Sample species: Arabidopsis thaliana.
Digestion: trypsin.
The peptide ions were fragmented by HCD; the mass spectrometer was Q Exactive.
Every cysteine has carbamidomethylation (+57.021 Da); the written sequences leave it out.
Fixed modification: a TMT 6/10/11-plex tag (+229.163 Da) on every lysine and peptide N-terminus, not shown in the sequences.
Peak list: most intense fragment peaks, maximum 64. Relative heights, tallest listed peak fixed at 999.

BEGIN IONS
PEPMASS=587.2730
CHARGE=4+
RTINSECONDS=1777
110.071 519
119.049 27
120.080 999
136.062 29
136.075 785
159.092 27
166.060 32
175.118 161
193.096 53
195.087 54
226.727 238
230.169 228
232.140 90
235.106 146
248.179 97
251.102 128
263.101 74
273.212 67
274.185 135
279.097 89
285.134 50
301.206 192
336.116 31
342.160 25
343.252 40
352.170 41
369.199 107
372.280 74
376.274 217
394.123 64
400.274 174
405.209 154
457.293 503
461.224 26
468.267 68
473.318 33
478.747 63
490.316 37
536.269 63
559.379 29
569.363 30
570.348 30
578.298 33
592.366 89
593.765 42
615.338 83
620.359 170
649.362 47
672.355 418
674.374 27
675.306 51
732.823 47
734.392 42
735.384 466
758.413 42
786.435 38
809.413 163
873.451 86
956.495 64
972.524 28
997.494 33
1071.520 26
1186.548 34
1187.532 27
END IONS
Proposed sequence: AVGYDFDYDDFHGFVHGR
Conf.: very high
Chemical formula: C106[13C]4H145N26[15N]O31
Precursor mass error: -3.2 ppm
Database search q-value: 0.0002
What each peak is: imm H 110.071; imm F 120.080; imm Y 136.075; y1 175.118; internal HG 195.087; whole tag 230.169; y2 232.140; internal DF-28 235.106; internal YD-28 251.102; internal DF 263.101; a1 273.212; internal YD 279.097; internal FH 285.134; b1 301.206; internal GYD 336.116; internal FHG 342.160; y3-17 352.170; y3 369.199; a2 372.280; internal DYD 394.123; b2 400.274; y7^2 405.209; b3 457.293; y4 468.267; y8^2 478.747; y9^2 536.269; a4 592.366; y10^2 593.765; y5 615.338; b4 620.359; y6 672.355; y11^2 675.306; y12^2 732.823; b5 735.384; y7 809.413; y8 956.495; b7 997.494; y9 1071.520; y10 1186.548; y10 iso1 1187.532